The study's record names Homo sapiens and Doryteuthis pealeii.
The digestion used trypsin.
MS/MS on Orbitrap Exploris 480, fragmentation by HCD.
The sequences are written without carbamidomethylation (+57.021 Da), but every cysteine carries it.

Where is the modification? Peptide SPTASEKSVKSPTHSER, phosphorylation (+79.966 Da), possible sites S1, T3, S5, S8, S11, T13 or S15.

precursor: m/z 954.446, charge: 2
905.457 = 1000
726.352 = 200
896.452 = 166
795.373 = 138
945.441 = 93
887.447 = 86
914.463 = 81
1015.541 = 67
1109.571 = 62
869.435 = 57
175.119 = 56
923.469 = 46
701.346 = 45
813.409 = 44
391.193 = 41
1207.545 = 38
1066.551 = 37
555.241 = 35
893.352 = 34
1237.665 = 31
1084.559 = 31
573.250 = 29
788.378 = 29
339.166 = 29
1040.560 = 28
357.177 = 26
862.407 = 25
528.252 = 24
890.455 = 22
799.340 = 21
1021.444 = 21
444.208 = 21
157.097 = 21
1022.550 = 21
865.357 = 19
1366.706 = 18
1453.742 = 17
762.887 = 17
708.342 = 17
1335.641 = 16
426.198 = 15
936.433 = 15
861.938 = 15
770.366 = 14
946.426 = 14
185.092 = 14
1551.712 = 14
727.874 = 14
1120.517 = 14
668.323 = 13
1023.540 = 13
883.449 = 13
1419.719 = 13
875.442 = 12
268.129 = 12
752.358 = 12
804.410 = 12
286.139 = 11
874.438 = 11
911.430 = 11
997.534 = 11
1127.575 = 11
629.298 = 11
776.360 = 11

The modification must be on S11, not on T13, to fit y5 at 629.298 and y6 at 726.352. Take b9 at 887.447, y7 at 893.352 and b10 at 1015.541: this evidence fits S11 and not S8. It is S11, and not S15, that fits y3 at 391.193, y4 at 528.252 and y6 at 726.352. The modification is on S11: SPTASEKSVKS[Phospho]PTHSER.

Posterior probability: 0.99
Fragment annotation: a2 at 157.097; y1 at 175.119; b2 at 185.092; b3-H2O at 268.129; b3 at 286.139; b4-H2O at 339.166; b4 at 357.177; y3 at 391.193; b5-H2O at 426.198; b5 at 444.208; y4 at 528.252; b6-H2O at 555.241; b6 at 573.250; y5 at 629.298; y11++ at 668.323; b7 at 701.346; y6-H2O at 708.342; y6 at 726.352; y14-H3PO4++ at 762.887; b8-H2O at 770.366; y13++ at 776.360; b8 at 788.378; y7-H3PO4 at 795.373; y15-H3PO4++ at 813.409; y16-H3PO4++ at 861.938; y15++ at 862.407; b9-H2O at 869.435; b9 at 887.447; y7 at 893.352; precursor-H3PO4++ at 905.457; y8-H3PO4 at 923.469; precursor-H2O++ at 945.441; b10-H2O at 997.534; b10 at 1015.541; y8 at 1021.444; b11-H3PO4 at 1084.559; y10-H3PO4 at 1109.571; y9 at 1120.517; y10 at 1207.545; y11-H3PO4 at 1237.665; y11 at 1335.641; y12-H3PO4 at 1366.706; b14-H3PO4 at 1419.719; y13-H3PO4 at 1453.742; y13 at 1551.712